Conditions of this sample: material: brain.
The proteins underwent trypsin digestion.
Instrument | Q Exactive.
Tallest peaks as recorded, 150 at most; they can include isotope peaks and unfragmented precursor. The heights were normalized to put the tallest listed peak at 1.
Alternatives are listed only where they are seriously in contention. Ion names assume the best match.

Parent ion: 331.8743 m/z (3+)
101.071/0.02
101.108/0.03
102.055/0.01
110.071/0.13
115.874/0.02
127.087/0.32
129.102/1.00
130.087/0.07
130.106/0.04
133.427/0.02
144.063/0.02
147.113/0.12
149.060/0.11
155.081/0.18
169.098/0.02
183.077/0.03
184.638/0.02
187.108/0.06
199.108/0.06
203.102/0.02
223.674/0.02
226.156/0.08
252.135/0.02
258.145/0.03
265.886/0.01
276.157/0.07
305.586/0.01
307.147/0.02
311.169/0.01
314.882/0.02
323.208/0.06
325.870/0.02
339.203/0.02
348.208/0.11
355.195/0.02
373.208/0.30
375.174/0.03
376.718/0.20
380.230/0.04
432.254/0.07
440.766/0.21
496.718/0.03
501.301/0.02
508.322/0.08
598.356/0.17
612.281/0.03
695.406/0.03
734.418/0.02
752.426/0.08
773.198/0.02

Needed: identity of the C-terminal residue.
K, lysine.

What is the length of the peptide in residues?
Residues: 9.

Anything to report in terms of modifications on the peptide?
No, none to report.

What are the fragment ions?
m/z 147.113: y1
m/z 276.157: y2
m/z 373.208: y3
m/z 187.108: y3^2
m/z 501.301: y4
m/z 598.356: y5
m/z 695.406: y6
m/z 348.208: y6^2
m/z 752.426: y7
m/z 376.718: y7^2
m/z 440.766: y8^2
m/z 129.102: y1-H2O
m/z 130.087: y1-NH3
m/z 258.145: y2-H2O
m/z 355.195: y3-H2O
m/z 339.203: y6-H2O^2
m/z 734.418: y7-H2O
m/z 432.254: y8-NH3^2
m/z 325.870: prec-H2O^3
m/z 252.135: int. GPP
m/z 323.208: int. PPK
m/z 380.230: int. KGPP
m/z 101.108: imm K
m/z 102.055: imm E
m/z 130.106: y1-H2O M+1

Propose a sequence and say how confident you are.
- IKGPPKPEK - 0.99